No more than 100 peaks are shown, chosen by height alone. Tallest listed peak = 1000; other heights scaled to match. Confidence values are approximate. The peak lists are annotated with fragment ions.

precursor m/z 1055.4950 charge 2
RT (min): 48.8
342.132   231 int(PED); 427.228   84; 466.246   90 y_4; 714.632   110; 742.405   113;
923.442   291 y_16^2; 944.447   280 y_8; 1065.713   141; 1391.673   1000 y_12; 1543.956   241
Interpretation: YTPEDIGNYLSDLYFGSR
Estimated confidence: about even

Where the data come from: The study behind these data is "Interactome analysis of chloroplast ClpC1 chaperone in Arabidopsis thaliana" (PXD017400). organism=Arabidopsis thaliana. Conditions of this sample: material: rosette leaf, StrepTactin affinity eluate. The peptides come from proteins digested with trypsin. The mass spectrometer used for acquisition was Q Exactive.